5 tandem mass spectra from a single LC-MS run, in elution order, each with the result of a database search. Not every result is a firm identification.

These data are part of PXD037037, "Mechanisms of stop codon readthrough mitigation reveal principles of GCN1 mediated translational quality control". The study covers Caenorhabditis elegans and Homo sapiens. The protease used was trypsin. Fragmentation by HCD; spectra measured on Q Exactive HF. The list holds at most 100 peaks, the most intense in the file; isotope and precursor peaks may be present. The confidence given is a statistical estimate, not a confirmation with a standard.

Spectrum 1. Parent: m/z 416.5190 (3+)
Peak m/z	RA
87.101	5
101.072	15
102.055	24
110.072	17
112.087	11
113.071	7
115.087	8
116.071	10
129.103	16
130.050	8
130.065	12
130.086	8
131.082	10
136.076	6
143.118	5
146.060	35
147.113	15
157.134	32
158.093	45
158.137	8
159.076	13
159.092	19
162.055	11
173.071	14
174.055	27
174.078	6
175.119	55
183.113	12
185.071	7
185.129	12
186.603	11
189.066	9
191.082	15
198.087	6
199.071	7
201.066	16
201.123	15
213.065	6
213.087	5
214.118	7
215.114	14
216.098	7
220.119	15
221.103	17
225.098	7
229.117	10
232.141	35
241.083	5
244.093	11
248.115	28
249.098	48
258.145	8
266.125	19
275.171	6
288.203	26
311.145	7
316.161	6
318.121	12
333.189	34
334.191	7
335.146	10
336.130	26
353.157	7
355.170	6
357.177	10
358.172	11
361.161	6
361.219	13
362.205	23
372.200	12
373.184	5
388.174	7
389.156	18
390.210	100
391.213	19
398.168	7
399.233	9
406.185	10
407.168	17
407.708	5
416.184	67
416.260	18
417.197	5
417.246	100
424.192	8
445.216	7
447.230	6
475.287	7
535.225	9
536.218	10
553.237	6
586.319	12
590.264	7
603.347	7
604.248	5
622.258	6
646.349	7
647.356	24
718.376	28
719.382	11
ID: QHSAESW[+31.9898]GTGR (prob. 90%)
Interpreted peaks:
mz,ion
101.072,a1
102.055,imm E
110.072,imm H
112.087,imm R-NH3
131.082,internal SA-CO
158.093,y1-NH3
159.076,internal SA
159.092,imm W
175.119,y1
186.603,y4-H2O^2
198.087,internal GTG-H2O
215.114,y2-NH3
216.098,internal GTG
225.098,internal HS
232.141,y2
248.115,b2-H2O
249.098,b2-NH3
266.125,b2
316.161,y3-NH3
333.189,y3
334.191,y3 isotope
335.146,b3-H2O
336.130,b3-NH3
353.157,b3
372.200,y4-H2O
373.184,y4-NH3
390.210,y4
391.213,y4 isotope
406.185,b4-H2O
407.168,b4-NH3
424.192,b4
535.225,b5-H2O
553.237,b5
590.264,y5-H2O
622.258,b6-H2O

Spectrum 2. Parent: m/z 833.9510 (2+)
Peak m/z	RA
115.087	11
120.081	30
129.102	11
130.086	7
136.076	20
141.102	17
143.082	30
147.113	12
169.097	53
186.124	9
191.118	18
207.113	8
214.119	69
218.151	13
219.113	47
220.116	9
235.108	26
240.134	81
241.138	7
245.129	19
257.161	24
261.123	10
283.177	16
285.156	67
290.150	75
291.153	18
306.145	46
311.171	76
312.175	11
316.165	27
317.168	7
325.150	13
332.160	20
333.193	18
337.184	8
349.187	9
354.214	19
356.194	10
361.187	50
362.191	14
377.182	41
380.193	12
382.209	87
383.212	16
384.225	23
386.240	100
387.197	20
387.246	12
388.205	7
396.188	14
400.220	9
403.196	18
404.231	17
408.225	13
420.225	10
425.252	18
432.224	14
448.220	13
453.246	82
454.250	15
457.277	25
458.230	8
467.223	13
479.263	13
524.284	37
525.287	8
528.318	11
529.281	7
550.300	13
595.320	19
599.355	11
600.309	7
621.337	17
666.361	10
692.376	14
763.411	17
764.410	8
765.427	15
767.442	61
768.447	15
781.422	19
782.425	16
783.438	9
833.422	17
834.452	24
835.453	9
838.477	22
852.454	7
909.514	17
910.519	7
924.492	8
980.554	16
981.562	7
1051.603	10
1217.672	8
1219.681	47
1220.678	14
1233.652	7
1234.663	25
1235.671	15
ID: none found

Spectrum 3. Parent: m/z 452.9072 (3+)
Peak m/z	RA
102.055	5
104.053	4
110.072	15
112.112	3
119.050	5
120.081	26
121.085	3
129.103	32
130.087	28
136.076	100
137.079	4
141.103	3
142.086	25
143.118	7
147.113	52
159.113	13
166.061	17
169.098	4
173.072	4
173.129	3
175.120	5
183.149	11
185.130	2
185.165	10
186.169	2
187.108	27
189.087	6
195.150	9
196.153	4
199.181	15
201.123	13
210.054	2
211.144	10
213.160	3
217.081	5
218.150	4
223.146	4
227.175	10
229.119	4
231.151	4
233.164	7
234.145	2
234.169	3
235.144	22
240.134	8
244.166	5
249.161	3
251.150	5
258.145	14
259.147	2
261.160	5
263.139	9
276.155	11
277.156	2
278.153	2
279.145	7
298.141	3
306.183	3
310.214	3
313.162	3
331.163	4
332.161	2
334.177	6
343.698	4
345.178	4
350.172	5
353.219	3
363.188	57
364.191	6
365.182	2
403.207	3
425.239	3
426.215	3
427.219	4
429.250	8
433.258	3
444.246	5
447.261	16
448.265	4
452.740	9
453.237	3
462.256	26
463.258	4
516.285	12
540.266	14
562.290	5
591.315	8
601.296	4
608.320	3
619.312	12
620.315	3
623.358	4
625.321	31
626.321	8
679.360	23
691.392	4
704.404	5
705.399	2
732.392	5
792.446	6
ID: K[+58.0055]FLDGIYVSEK (prob. 75%)
Interpreted peaks:
mz,ion
102.055,imm E
120.081,imm F
121.085,imm F isotope
129.103,y1-H2O
130.087,y1-NH3
136.076,imm Y
137.079,imm Y isotope
147.113,y1
159.113,a1
169.098,internal VS-H2O
187.108,internal VS
189.087,internal SE-CO
201.123,internal LD-CO
217.081,internal SE
229.119,internal LD
233.164,internal FL-CO
235.144,internal YV-CO
249.161,internal IY-CO
258.145,y2-H2O
259.147,y2-H2O isotope
261.160,internal FL
263.139,internal YV
276.155,y2
277.156,internal IY
306.183,a2
313.162,y5^2
332.161,internal YVS-H2O
334.177,b2
345.178,y3-H2O
350.172,internal YVS
363.188,y3
364.191,y3 isotope
429.250,b3-H2O
444.246,y4-H2O
447.261,b3
448.265,b3 isotope
462.256,y4
463.258,internal IYVS
562.290,b4
591.315,a5
601.296,b5-H2O
619.312,b5
620.315,b5 isotope
625.321,y5
626.321,y5 isotope
732.392,b6

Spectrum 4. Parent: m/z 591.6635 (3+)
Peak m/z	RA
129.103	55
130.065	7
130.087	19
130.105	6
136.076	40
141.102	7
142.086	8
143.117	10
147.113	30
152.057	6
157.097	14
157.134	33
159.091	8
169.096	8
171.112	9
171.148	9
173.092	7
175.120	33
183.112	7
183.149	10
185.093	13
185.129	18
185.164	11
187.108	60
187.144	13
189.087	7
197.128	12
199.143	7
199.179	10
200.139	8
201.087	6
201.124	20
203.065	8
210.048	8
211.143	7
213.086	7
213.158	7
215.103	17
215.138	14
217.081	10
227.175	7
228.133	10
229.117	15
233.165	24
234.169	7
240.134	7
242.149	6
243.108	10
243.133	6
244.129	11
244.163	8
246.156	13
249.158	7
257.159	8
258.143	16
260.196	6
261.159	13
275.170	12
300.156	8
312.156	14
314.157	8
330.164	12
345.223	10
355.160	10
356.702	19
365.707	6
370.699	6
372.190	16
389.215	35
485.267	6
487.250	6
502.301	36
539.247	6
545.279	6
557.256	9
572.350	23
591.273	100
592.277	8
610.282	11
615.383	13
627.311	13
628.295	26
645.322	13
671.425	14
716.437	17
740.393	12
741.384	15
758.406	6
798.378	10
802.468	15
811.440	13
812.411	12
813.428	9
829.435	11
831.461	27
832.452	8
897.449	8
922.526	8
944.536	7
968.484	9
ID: QTGK[+58.0055]TAIAIDTIINQK (prob. 70%)
Interpreted peaks:
mz,ion
129.103,y1-H2O
130.087,y1-NH3
130.105,y1-H2O isotope
147.113,y1
213.086,b2-NH3
257.159,y2-H2O
258.143,y2-NH3
275.170,y2
300.156,internal AID
312.156,internal IDT-H2O
314.157,b6-H2O^2
330.164,internal IDT
370.699,b7-H2O^2
372.190,y3-NH3
389.215,y3
485.267,y4-NH3
502.301,y4
557.256,b5-NH3
615.383,y5
627.311,b6-H2O
628.295,b6-NH3
645.322,b6
716.437,y6
740.393,b7-H2O
741.384,b7-NH3
758.406,b7
811.440,b8-H2O
812.411,b8-NH3
829.435,b8
831.461,y7
944.536,y8

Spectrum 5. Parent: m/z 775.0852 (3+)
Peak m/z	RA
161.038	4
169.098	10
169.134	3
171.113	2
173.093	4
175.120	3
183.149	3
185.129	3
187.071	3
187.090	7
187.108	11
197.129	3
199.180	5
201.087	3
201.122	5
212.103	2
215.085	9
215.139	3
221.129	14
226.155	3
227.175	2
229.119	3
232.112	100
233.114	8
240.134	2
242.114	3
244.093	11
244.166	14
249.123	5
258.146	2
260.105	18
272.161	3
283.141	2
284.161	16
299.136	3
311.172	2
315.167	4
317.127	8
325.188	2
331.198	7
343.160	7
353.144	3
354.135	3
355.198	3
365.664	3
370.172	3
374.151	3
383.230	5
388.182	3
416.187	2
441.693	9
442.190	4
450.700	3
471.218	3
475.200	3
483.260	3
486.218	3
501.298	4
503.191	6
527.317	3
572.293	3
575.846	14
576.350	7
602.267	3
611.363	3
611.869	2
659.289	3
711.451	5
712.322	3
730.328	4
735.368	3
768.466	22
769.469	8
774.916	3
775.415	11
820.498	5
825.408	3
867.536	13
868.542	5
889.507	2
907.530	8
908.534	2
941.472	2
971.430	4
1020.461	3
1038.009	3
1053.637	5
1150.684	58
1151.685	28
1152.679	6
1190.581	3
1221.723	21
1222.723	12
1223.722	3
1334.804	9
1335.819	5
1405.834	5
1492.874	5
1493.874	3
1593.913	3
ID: C[+57.0215]VGGEVGATSALAPK[+58.0055]VGPLGLSPK (prob. 75%)
Interpreted peaks:
mz,ion
169.098,internal AP
171.113,internal LG
173.093,internal AT
185.129,internal AL
187.071,internal GE
201.122,internal LS
226.155,y2-H2O
229.119,internal EV
232.112,a2
233.114,a2 isotope
240.134,internal GLS-H2O
244.093,internal GGE
244.166,y2
258.146,internal GLS
260.105,b2
272.161,internal SAL
284.161,internal PK[+58.0055]
317.127,b3
325.188,internal GPLG
331.198,y3
343.160,internal VGGE
355.198,internal APK[+58.0055]
374.151,b4
383.230,internal PK[+58.0055]V
475.200,a5
501.298,y5
503.191,b5
527.317,y10^2
575.846,y11^2
576.350,y11^2 isotope
602.267,b6
611.363,y12^2
611.869,y12^2 isotope
659.289,b7
711.451,y7
712.322,b8-H2O
730.328,b8
768.466,y8
769.469,y8 isotope
867.536,y9
868.542,y9 isotope
971.430,b11-H2O
1053.637,y10
1150.684,y11
1151.685,y11 isotope
1152.679,y11 2nd isotope
1221.723,y12
1222.723,y12 isotope
1223.722,y12 2nd isotope
1334.804,y13
1335.819,y13 isotope
1405.834,y14
1492.874,y15
1493.874,y15 isotope
1593.913,y16